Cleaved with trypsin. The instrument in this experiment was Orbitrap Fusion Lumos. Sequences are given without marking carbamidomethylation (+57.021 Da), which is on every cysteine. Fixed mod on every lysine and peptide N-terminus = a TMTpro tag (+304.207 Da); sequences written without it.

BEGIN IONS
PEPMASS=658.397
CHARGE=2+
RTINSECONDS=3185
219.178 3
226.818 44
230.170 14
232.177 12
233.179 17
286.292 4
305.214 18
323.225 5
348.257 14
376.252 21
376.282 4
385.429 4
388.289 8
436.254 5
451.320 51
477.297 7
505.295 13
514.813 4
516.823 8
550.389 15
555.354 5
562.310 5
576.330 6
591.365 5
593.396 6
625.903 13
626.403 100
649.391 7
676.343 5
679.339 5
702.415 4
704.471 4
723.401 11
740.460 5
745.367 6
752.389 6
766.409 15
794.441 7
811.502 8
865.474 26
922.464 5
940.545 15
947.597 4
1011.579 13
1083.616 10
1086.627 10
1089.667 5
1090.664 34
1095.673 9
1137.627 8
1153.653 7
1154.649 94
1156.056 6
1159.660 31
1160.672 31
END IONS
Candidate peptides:
1) AEAFAAK	very high
Chemical formula: C48[13C]14H100N10[15N]4O16
Theoretical neutral mass: 1314.7793 Da
Matched intensity: 27%
Bond coverage: 6 of 6
Measured neutral mass: 1314.779 Da
Peak identities:
305.214,whole tag
348.257,a1
376.252,b1
451.320,y1
477.297,a2
505.295,b2
576.330,b3
593.396,y3
649.391,p-H2O++
723.401,b4
740.460,y4
794.441,b5
811.502,y5
865.474,b6
940.545,y6